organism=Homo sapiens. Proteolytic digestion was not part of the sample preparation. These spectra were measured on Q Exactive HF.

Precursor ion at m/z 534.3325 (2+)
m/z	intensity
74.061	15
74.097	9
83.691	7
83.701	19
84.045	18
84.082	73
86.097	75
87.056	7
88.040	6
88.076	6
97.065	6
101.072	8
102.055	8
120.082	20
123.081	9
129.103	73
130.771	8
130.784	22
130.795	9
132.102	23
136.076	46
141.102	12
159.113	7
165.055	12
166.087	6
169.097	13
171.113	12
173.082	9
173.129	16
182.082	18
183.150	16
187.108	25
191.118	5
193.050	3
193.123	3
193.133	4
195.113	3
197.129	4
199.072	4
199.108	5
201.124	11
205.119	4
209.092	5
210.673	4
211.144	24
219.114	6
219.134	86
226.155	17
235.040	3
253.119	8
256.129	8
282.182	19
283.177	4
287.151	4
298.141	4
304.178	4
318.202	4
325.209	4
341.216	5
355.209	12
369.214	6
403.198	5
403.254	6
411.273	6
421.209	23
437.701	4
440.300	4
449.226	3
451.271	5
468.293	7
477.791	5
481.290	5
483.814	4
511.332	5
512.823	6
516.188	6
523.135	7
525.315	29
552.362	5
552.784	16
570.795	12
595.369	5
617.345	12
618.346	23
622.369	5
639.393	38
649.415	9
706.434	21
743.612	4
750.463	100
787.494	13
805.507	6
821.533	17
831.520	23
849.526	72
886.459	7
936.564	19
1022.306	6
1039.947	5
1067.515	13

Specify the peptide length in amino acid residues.
Residue count: 10.

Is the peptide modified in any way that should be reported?
None.

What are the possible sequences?
TPRIGPKVSL (prob. 0.99)

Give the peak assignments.
74.06 a1, 84.08 imm. K-NH3, 86.10 imm. L/I, 132.10 y1, 171.11 a2, 199.11 b2, 201.12 y2-H2O, 219.13 y2, 283.18 internal-GPK, 318.20 y3, 355.21 b3, 440.30 a4, 451.27 b4-NH3, 468.29 b4, 483.81 y9++, 525.32 b5, 622.37 b6, 649.42 internal-PRIGPK, 750.46 b7, 821.53 a8, 831.52 b8-H2O, 849.53 b8, 936.56 b9

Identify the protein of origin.
Versican core protein (VCAN, P13611), residues 1123 to 1132.